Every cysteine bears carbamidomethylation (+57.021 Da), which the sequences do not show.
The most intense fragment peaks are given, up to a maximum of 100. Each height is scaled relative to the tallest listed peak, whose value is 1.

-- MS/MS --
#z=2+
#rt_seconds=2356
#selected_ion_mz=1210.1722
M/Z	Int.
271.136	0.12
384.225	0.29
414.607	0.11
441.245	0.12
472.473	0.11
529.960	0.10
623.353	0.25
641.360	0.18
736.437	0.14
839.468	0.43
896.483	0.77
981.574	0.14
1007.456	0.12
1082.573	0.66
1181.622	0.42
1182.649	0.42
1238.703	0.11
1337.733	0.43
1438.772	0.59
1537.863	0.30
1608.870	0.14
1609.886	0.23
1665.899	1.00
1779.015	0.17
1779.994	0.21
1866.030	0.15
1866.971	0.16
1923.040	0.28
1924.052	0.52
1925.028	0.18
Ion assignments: 839.468 -> y7 | 896.483 -> y8 +G | 1082.573 -> y9 +W | 1181.622 -> y10 +V | 1337.733 -> y12 +GV | 1438.772 -> y13 +T | 1537.863 -> y14 +V | 1608.870 -> y15 +A | 1665.899 -> y16 +G | 1779.015 -> y17 +I | 1866.030 -> y18 +S | 1923.040 -> y19 +G | 384.225 -> b4 | 641.360 -> b7 +LGS | 981.574 -> b11 | 1238.703 -> b14 +TGV | 623.353 -> b7-H2O | 736.437 -> b8-H2O | 1609.886 -> y15 M+1 | 1924.052 -> y19 M+1
Match: IAQALGSIGAVTGVVWGPPDLLER
Confidence in the match: confident
Chemical formula: C110H179N29O32
Mass error: +1.1 ppm
Explained intensity: 81%
Bonds covered: 13 of 23
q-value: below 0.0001
Protein: Chorismate synthase (aroC, A0AAE6KSR8)
Organism: Myxococcus xanthus

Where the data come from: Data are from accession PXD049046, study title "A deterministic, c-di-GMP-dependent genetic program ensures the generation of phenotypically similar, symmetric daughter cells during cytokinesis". Sample species: Myxococcus xanthus. Sample conditions: material: cells; treatment: biotin 100 µM and cephalexin 35 µg/ml; time: 4 h; medium: 1% CTT liquid medium; extract: streptavidin enrichment of biotinylated proteins, on-bead tryptic digest. The peptides come from proteins digested with trypsin. Fragmentation: HCD; instrument: Orbitrap Exploris 480.